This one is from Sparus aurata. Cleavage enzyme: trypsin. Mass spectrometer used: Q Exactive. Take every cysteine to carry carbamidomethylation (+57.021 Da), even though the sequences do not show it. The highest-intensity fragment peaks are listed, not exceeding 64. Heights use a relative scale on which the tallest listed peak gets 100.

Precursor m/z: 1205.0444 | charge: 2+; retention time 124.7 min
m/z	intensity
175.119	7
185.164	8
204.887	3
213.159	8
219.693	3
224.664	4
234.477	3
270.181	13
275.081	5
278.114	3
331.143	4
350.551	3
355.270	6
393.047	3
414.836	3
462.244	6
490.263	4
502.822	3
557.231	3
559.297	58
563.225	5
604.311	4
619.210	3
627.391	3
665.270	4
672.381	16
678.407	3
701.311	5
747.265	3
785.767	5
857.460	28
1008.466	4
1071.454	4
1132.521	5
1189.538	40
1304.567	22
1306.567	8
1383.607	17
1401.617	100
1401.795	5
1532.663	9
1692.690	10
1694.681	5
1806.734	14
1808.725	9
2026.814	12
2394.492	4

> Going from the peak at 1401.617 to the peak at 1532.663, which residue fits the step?
Measured gap 131.046 versus residue mass 131.040: a match to methionine (M).

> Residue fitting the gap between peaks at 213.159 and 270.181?
Between the peaks lies a gap of 57.022, matching glycine (G), for which the residue mass is 57.021.

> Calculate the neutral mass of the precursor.
Evaluating 2 × (m/z − 1.00728) gives 2408.074 Da.

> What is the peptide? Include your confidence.
IVGIGYNCMPN[+0.9840]GCDGQLPWTR (very strong, 99%)

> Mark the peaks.
y1 (175.12) | a2 (185.16) | b2 (213.16) | b3 (270.18) | internal NC (275.08) | internal YN (278.11) | y3 (462.24) | y4 (559.30) | y5 (672.38) | y12²⁺ (701.31) | y7 (857.46) | b9 (1008.47) | y9 (1132.52) | y10 (1189.54) | y11 (1304.57) | y12-H2O (1383.61) | y12 (1401.62) | y13 (1532.66) | y14 (1692.69) | y15 (1806.73) | y17 (2026.81)

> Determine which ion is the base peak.
m/z 1401.617, ion y12, the last 12 residues (PNGCDGQLPWTR), charge 1+.

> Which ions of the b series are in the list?
b2, b3 and b9.

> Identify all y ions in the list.
y1, y3, y4, y5, y7, y9, y10, y11, y12, y13, y14, y15 and y17.